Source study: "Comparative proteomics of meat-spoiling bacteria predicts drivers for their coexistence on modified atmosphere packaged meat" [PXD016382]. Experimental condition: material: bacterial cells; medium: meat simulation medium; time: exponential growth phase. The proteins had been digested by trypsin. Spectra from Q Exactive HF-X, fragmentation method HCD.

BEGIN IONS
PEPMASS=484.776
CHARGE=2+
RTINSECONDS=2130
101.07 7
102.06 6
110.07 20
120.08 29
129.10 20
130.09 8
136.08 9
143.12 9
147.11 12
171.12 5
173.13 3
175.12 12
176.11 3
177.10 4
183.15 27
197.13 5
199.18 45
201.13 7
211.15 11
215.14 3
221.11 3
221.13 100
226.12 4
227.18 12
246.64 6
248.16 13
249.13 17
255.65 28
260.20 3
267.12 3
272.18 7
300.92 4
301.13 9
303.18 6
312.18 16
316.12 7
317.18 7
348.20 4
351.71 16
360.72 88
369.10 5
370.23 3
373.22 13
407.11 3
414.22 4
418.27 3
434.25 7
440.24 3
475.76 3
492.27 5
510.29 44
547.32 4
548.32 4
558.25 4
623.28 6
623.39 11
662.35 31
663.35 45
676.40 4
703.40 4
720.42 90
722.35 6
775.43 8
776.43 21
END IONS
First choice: TFPIHTPR, probability 99%
Modifications: none; Molecular formula: C45H69N13O11; Calculated mass: 967.5240 Da; Explained intensity: 57%; Cleavages seen: 6 of 7; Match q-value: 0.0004; Order not shown by the fragments: P3-I4
Assigned peaks: 175.12: y(1) | 272.18: y(2) | 373.22: y(3) | 510.29: y(4) | 255.65: y(4)²⁺ | 720.42: y(6) | 360.72: y(6)²⁺ | 434.25: y(7)²⁺ | 249.13: b(2) | 492.27: y(4)-H2O | 246.64: y(4)-H2O²⁺ | 303.18: y(5)-H2O²⁺ | 703.40: y(6)-NH3 | 351.71: y(6)-H2O²⁺ | 221.13: a(2) | 183.15: int(PI-CO) | 211.15: int(PI) | 110.07: imm(H) | 120.08: imm(F)